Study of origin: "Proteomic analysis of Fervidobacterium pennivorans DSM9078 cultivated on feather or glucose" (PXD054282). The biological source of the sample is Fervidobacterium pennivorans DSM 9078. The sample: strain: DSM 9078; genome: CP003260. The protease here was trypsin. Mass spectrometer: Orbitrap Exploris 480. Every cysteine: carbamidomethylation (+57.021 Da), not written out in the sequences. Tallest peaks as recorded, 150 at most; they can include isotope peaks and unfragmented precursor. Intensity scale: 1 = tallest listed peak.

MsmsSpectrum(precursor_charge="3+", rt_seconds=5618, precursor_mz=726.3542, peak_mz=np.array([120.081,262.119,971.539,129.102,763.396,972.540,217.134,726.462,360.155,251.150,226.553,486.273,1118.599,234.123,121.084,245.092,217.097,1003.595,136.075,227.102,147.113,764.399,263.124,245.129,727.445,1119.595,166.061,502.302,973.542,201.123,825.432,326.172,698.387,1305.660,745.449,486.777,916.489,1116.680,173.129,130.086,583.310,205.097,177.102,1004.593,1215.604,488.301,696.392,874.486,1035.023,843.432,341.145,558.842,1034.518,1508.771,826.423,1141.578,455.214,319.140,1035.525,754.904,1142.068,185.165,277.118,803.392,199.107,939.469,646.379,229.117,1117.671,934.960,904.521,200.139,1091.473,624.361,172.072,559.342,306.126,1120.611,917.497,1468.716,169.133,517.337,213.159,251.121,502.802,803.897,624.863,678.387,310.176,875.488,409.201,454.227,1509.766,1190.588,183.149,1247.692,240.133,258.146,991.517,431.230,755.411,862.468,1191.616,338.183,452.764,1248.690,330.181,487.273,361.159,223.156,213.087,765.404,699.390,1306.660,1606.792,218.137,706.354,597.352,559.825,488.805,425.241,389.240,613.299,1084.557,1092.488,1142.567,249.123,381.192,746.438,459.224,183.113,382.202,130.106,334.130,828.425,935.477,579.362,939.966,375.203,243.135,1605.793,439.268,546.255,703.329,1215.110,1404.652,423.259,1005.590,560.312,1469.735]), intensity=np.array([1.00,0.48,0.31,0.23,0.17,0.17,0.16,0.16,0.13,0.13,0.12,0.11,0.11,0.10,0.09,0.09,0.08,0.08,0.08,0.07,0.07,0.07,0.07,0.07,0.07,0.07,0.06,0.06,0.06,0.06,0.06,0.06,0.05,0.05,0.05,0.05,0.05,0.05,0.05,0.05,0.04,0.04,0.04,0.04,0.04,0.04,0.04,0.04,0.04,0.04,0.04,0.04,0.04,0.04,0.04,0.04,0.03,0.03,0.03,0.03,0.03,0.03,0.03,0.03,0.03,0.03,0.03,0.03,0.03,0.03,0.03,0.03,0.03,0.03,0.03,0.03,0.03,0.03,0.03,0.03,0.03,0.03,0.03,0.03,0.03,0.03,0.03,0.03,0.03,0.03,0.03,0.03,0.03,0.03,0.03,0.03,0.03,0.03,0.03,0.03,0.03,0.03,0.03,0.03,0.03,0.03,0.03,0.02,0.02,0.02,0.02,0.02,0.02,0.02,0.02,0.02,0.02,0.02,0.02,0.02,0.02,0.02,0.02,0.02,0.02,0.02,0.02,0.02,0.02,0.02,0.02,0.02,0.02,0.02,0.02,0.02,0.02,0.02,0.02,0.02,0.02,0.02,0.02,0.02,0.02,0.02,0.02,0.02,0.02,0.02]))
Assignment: NGFEVILDVVYNHTGEGGEK
Confidence in the match: toss-up, 60%
Identified fragments: 147.113 y1, 1091.473 y10, 1404.652 y13, 172.072 b2, 319.140 b3, 129.102 y1-H2O, 130.086 y1-NH3, 258.146 y2-H2O, 251.121 y5-H2O^2+, 120.081 imm. F, 136.075 imm. Y, 121.084 imm. F isotope, 130.106 y1-H2O isotope